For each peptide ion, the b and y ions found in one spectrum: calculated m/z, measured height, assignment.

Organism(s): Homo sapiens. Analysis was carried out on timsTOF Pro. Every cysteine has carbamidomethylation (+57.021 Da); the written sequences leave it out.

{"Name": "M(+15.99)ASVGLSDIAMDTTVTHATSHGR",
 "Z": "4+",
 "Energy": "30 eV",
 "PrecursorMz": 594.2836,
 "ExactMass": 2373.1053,
 "mass": [628.316,641.810,765.375,799.391,1066.539,866.423,533.773],
 "height": [100,90,32,31,31,31,19],
 "label": ["y6","y12++","y7","y15++","y10","y8","y10++"]}

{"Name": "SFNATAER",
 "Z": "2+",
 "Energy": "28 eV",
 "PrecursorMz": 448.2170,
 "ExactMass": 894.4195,
 "mass": [476.246,375.199,808.395,661.326,592.273,304.162,521.235,235.108,420.188,349.151,721.315],
 "height": [100,22,16,10,10,9,5,5,5,5,5],
 "label": ["y4","y3","y7","y6","b6","y2","b5","b2","b4","b3","b7"]}

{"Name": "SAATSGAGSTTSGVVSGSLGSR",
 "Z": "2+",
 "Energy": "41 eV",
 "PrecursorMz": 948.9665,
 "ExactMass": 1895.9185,
 "mass": [663.342,519.289,690.305,262.151,475.215,331.161,546.252,892.401,979.433,762.410,230.114,1207.628,418.193,861.479,1351.681,1005.532,1234.591,603.273,791.353,576.310,1135.523,1578.761,918.500,319.172,1479.740,1106.580,1321.623,1294.660,432.257,1566.772,1422.718],
 "height": [100,91,88,76,63,61,61,59,53,52,51,50,47,46,45,43,40,39,38,36,33,32,31,31,27,25,25,22,19,19,6],
 "label": ["y7","y5","b9","y2","b6","b4","b7","b11","b12","y8","b3","y13","b5","y9","y15","y11","b15","b8","b10","y6","b14","b19","y10","y3","y17","y12","b16","y14","y4","y18","y16"]}

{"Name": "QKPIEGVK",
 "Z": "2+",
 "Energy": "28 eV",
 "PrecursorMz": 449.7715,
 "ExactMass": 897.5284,
 "mass": [642.382,432.245,354.214,770.477,545.329,246.181,303.203],
 "height": [100,84,77,69,67,65,50],
 "label": ["y6","y4","b3","y7","y5","y2","y3"]}

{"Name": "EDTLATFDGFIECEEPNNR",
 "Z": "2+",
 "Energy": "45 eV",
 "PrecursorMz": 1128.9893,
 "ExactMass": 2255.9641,
 "mass": [530.246,459.209,629.300,778.362,500.258,893.389,631.293,1097.479,1160.500,758.343,1628.678,1307.568,918.373,950.410,1210.563,346.124,1479.617,1047.416,289.162,1364.590],
 "height": [100,97,91,68,63,61,50,46,46,45,44,41,35,34,30,25,25,25,21,6],
 "label": ["b5","b4","y5","b7","y4","b8","b6","b10","y9","y6","b14","y10","y7","b9","b11","b3","y12","y8","y2","y11"]}

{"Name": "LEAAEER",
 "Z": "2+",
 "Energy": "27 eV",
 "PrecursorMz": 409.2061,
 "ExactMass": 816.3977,
 "mass": [504.241,575.278,704.321,314.171,433.204,304.162],
 "height": [100,94,59,55,54,45],
 "label": ["y4","y5","y6","b3","y3","y2"]}

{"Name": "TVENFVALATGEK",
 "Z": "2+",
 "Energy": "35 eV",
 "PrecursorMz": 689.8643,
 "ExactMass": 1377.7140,
 "mass": [505.262,618.346,689.383,434.225,1049.563,1178.605,444.209,690.346,788.451,333.177,935.520,330.166,591.277],
 "height": [100,94,92,84,77,60,52,51,42,41,36,30,20],
 "label": ["y5","y6","y7","y4","y10","y11","b4","b6","y8","y3","y9","b3","b5"]}

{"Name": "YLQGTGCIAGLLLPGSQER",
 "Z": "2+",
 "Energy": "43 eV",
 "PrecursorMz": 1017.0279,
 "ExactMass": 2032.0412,
 "mass": [673.326,277.155,893.419,1247.645,899.495,1140.637,1360.729,964.456,1253.721,1069.600,786.410,1413.752,1012.579],
 "height": [100,85,74,72,58,47,44,42,35,35,33,31,21],
 "label": ["y6","b2","b8","b12","y8","y11","b13","b9","y12","y10","y7","y13","y9"]}

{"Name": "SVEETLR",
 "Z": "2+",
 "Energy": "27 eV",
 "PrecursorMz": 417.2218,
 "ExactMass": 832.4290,
 "mass": [647.336,389.251,288.203,518.293,746.404,546.241],
 "height": [100,29,26,23,12,9],
 "label": ["y5","y3","y2","y4","y6","b5"]}

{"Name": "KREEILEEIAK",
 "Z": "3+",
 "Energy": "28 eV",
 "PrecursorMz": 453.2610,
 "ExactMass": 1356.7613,
 "mass": [328.690,272.148,656.373,615.340,898.499,414.246,589.319,543.289,460.277,285.203,514.275,351.705,769.457,944.530,1027.542,815.487,331.234,702.403],
 "height": [100,94,88,75,74,68,68,62,54,50,46,45,42,39,35,31,26,13],
 "label": ["b5++","b4++","b5","y10++","b7","b3","y5","b4","y4","b2","b8++","y6++","b6","y8","b8","y7","y3","y6"]}

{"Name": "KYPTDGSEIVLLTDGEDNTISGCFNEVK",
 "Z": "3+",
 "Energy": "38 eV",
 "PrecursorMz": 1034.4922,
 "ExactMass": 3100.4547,
 "mass": [709.382,489.267,658.858,940.419,991.473,636.335,878.389,1081.529,602.316,795.406,853.387,1154.551,842.860,1478.182,1428.648,634.801,605.293,1112.544,893.383,545.774,756.835,766.896,662.314,1589.806,1125.045,974.463,1090.542,1249.092,1364.126,1053.503,859.928,1307.105,1316.710,1006.467,796.366,375.224,1268.594,917.441,1233.571,292.166,1203.626,490.266,1383.621,1532.784,527.255,1024.987,1417.757,1056.002],
 "height": [100,99,77,61,60,58,55,54,51,51,50,50,46,46,44,42,40,40,39,37,37,35,34,34,33,33,32,31,29,29,28,27,27,27,25,25,23,22,21,21,20,20,19,16,16,11,11,4],
 "label": ["b13++","y4","b12++","y8","b9","y5","b8","b20++","b11++","b15++","y7","y10","y15++","b27++","b26++","y11++","b5","y20++","y16++","b10++","y13++","b14++","b6","b15","b21++","b18++","b10","y23++","b25++","y9","b16++","b24++","b12","y18++","y6","y3","y11","b17++","b23++","b2","b11","b4","y12","b14","y9++","b19++","b13","y19++"]}

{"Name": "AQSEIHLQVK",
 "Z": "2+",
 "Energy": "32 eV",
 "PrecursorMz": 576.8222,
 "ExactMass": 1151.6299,
 "mass": [953.541,416.178,487.324,737.467,374.240,907.463,529.262,866.509,624.383,666.321],
 "height": [100,86,83,72,68,60,55,53,11,9],
 "label": ["y8","b4","y4","y6","y3","b8","b5","y7","y5","b6"]}